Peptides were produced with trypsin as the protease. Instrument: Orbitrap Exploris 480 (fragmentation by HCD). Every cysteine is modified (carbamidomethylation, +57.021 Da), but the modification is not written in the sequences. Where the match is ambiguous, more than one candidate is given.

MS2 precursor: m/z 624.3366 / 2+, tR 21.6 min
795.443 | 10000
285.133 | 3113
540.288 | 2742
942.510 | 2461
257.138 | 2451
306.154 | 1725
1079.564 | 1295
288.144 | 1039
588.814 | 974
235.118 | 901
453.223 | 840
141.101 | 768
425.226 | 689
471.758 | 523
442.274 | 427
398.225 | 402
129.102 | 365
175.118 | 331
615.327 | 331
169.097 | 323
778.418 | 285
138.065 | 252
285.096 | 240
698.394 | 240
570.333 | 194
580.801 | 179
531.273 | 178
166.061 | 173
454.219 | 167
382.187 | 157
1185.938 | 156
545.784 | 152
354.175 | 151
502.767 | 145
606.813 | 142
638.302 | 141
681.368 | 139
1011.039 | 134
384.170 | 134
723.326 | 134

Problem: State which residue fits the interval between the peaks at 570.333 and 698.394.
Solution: Here the gap is 128.061, a match for glutamine (Q) with its residue mass of 128.059.

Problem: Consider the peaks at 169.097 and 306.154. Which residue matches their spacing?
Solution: The residue mass of histidine (H) is 137.059, which matches the gap of 137.057.

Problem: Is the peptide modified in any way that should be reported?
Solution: None.

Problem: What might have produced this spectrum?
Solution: APHFPQQPVAR
Assignment confidence: 99%
Other candidates: none

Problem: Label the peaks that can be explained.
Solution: 175.12 -> y1; 442.27 -> y4; 570.33 -> y5; 698.39 -> y6; 795.44 -> y7; 398.23 -> y7++; 942.51 -> y8; 471.76 -> y8++; 1079.56 -> y9; 540.29 -> y9++; 588.81 -> y10++; 169.10 -> b2; 306.15 -> b3; 453.22 -> b4; 681.37 -> y6-NH3; 778.42 -> y7-NH3; 288.14 -> b3-H2O; 141.10 -> a2; 425.23 -> a4; 615.33 -> precursor-H2O++; 235.12 -> int. PH; 257.14 -> int. HF-CO; 285.13 -> int. HF; 354.18 -> int. PQQ; 382.19 -> int. PHF

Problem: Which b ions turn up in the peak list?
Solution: b2, b3 and b4.